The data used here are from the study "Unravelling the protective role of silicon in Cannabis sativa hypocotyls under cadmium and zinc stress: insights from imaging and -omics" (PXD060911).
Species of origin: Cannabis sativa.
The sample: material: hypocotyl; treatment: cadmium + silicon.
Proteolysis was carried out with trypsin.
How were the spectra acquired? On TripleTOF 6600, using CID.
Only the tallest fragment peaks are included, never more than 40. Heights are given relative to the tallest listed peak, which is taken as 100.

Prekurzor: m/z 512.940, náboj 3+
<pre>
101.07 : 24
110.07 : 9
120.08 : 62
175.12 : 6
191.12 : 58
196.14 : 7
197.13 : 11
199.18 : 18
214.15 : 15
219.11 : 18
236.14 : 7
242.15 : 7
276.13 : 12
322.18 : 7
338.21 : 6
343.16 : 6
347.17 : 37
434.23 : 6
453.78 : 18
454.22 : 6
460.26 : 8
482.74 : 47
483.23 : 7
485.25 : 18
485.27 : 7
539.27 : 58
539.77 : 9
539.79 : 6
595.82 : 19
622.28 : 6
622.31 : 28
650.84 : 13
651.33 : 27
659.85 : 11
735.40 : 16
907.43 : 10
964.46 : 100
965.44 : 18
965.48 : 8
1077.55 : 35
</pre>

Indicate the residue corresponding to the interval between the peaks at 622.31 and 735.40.
The observed gap, 113.09, agrees with the residue mass of leucine or isoleucine (L/I), 113.08.

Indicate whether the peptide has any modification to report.
No, nothing to report.

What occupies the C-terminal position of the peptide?
Residue: arginine (R).

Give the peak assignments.
- 322.18: y2 +FR
- 485.25: y3 +Y
- 622.31: y4 +H
- 735.40: y5 +L
- 907.43: y7 +GD
- 454.22: y7(2+)
- 964.46: y8 +G
- 482.74: y8(2+)
- 1077.55: y9 +I
- 539.27: y9(2+)
- 595.82: y10(2+) +I
- 659.85: y11(2+) +Q
- 219.11: b2 +AF
- 347.17: b3 +Q
- 460.26: b4 +I
- 650.84: y11-H2O(2+)
- 651.33: y11-NH3(2+)
- 191.12: a2
- 276.13: int. FQ
- 343.16: int. IGGD
- 101.07: imm Q
- 110.07: imm H
- 120.08: imm F

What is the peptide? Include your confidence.
AFQIIGGDLHYFR (secure, 99%)

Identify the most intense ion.
You are looking at y8 at m/z 964.46, which corresponds to the last 8 residues (GGDLHYFR), charge 1+.

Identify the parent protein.
Beta-galactosidase (A0A803NY46), residues 67 to 79 (not unique: other genes encoding it, 3).

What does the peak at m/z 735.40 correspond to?
At m/z 735.40: y5, corresponding to the last 5 residues (LHYFR), charge 1+.